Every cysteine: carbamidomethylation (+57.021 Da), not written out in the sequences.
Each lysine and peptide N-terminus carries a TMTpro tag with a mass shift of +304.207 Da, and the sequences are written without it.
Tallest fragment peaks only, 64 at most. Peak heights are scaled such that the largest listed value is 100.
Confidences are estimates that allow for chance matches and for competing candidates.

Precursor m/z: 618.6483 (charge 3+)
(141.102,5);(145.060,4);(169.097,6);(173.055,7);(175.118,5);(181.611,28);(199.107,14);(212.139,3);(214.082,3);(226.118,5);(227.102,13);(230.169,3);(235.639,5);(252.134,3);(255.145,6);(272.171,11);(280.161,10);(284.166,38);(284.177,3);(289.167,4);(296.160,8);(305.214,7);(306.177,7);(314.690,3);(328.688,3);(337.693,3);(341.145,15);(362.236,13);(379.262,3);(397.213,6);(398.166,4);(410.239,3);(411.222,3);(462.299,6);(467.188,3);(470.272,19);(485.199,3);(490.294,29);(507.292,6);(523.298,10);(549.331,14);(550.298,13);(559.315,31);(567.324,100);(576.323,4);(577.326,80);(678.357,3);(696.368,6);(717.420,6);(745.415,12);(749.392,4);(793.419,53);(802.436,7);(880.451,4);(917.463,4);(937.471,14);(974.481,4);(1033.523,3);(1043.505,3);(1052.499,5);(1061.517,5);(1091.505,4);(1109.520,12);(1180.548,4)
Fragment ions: y(1) (175.118); y(2) (272.171); y(4) (470.272); y(4)^2 (235.639); y(5) (567.324); y(5)^2 (284.166); y(6) (696.368); y(7) (793.419); y(7)^2 (397.213); y(8) (880.451); y(9) (937.471); y(10) (1052.499); y(11) (1109.520); y(12) (1180.548); b(1) (362.236); b(2) (490.294); b(3) (577.326); b(5) (745.415); b(6) (802.436); b(7) (917.463); b(8) (974.481); b(9) (1061.517); y(2)-NH3 (255.145); y(5)-NH3 (550.298); y(6)-H2O (678.357); y(11)-H2O (1091.505); b(3)-H2O (559.315); b(9)-H2O (1043.505); a(2) (462.299); a(3) (549.331); a(5) (717.420); a(9) (1033.523); PA-CO internal (141.102); GS internal (145.060); PA internal (169.097); GD internal (173.055); PT internal (199.107); PAG internal (226.118); PE internal (227.102); PPT internal (296.160); PAGD internal (341.145); PAGDG internal (398.166); PAGDGS internal (485.199); tag ion (305.214)
Plausible peptides:
1. GQSPAGDGSPEPPTPR (0.99)
Mods: only the fixed ones; Elemental formula: C72[13C]7H125N21[15N]2O28; Calculated mass: 1852.9240 Da; Error: -0.5 ppm; Intensity explained: 85%; Bond coverage: 14 of 15; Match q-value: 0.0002; Protein: Nucleolar protein 6 (NOL6, Q9H6R4); Residues the ladder does not order: P13-T14

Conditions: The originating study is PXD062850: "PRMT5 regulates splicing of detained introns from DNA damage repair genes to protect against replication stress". Organism: Homo sapiens. The sample: material: Merkel cell carcinoma cells. The protease used was trypsin. MS instrument: Orbitrap Eclipse | fragmentation: HCD.